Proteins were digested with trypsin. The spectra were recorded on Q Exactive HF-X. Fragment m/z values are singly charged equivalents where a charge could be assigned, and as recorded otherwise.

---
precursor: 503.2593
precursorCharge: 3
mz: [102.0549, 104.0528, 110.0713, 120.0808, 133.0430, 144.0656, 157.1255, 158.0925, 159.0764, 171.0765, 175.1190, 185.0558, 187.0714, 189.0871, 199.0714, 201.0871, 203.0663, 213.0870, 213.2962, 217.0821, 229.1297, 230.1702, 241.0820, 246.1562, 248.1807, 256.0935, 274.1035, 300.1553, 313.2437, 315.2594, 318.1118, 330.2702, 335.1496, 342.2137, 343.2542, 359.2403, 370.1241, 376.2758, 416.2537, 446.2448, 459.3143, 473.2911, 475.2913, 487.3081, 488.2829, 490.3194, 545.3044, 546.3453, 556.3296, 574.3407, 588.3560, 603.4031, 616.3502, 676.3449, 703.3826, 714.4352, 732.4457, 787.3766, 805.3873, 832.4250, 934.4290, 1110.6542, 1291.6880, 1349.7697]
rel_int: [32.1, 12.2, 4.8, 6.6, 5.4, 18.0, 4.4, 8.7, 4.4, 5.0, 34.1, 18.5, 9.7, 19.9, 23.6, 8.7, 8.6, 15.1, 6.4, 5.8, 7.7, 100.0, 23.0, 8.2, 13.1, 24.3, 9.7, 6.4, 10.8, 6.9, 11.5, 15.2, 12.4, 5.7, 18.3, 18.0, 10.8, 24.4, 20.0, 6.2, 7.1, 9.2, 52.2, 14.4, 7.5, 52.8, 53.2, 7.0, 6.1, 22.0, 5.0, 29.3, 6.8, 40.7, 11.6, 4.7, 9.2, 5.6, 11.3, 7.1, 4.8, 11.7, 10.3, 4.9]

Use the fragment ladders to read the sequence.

Neutral precursor mass: 1506.756 Da, from m/z 503.2593 at charge 3+.

y series, C-terminal residue first, counted from water plus a proton (19.018):
y1 175.1190: +156.1012 = R
y2 246.1562: +71.0372 = A
y3 359.2403: +113.0841 = L/I
y4 488.2829: +129.0426 = E
y5 545.3044: +57.0215 = G
y6 676.3449: +131.0405 = M
y7 805.3873: +129.0424 = E
y8 934.4290: +129.0417 = E
y9 1291.6880: +357.2590 = K(+229.16)
Delta mass, final y ion to intact peptide (MH+): 216.08 = maybe D + T, or E + S; order not shown

Start at 1.007 (a proton) and follow the b series from the N-terminus:
b2 217.0821: +216.0748 = maybe D + T, or E + S; order not shown
b3 574.3407: +357.2586 = K(+229.16)
b4 703.3826: +129.0419 = E
b5 832.4250: +129.0424 = E

Combined: [216.0748]K[TMT6plex]EEMGELAR. These steps give only the mass of each gap. I and L are not distinguished.

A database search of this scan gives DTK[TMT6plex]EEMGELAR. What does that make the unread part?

DT accounts for the 216.0748 gap (calc. 216.075).
Whole peptide: calculated 1506.755 Da, measured 1506.756.

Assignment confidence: high
Ion assignments: [(102.0549, "Imm-E"), (104.0528, "Imm-M"), (158.0925, "y1-NH3"), (175.1190, "y1"), (189.0871, "a2"), (199.0714, "b2-H2O"), (217.0821, "b2"), (229.1297, "y2-NH3"), (230.1702, "cleaved tag"), (246.1562, "y2"), (300.1553, "int(GEL)"), (318.1118, "int(EMG)"), (342.2137, "y3-NH3"), (359.2403, "y3"), (488.2829, "y4"), (545.3044, "y5"), (546.3453, "a3"), (556.3296, "b3-H2O"), (574.3407, "b3"), (588.3560, "int(TK[TMT6plex]E)"), (616.3502, "int(K[TMT6plex]EE)"), (676.3449, "y6"), (703.3826, "b4"), (787.3766, "y7-H2O"), (805.3873, "y7"), (832.4250, "b5"), (934.4290, "y8"), (1291.6880, "y9")]